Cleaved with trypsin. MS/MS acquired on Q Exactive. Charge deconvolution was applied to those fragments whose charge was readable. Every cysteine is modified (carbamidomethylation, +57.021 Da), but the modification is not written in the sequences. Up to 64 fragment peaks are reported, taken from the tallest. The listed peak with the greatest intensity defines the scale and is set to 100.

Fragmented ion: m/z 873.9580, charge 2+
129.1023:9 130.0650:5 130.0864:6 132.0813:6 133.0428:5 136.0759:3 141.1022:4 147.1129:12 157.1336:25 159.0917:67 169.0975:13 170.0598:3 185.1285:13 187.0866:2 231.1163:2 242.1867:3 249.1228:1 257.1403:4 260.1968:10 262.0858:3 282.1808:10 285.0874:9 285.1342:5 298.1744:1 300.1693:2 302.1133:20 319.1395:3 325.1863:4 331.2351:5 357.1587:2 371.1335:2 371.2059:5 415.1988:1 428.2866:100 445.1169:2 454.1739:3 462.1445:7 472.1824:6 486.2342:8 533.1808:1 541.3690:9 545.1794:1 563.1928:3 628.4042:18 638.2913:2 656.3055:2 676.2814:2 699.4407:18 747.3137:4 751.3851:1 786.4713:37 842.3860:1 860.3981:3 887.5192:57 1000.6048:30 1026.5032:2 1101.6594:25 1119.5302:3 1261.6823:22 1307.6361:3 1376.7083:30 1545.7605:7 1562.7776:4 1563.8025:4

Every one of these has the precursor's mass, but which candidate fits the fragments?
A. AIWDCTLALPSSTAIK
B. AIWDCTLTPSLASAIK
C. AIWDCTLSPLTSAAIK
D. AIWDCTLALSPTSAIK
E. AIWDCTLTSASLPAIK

Candidate E. Match counts for b and y ions: 14 for A, 15 for B, 14 for C, 14 for D and 19 for E.

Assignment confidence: almost certain
What each peak is: 129.1023 is y1-H2O | 130.0864 is y1-NH3 | 133.0428 is Imm-C(cam) | 141.1022 is int(PA-CO) | 147.1129 is y1 | 157.1336 is a2 | 159.0917 is Imm-W | 169.0975 is int(PA) | 185.1285 is b2 | 242.1867 is y2-H2O | 260.1968 is y2 | 262.0858 is int(CT) | 282.1808 is int(LPA) | 298.1744 is int(SLP) | 300.1693 is int(IW) | 302.1133 is int(WD) | 331.2351 is y3 | 371.2059 is b3 | 415.1988 is int(IWD) | 428.2866 is y4 | 462.1445 is int(WDC) | 486.2342 is b4 | 541.3690 is y5 | 563.1928 is int(WDCT) | 628.4042 is y6 | 699.4407 is y7 | 747.3137 is b6 | 786.4713 is y8 | 842.3860 is b7-H2O | 860.3981 is b7 | 887.5192 is y9 | 1000.6048 is y10 | 1101.6594 is y11 | 1261.6823 is y12 | 1376.7083 is y13 | 1545.7605 is y14-NH3 | 1562.7776 is y14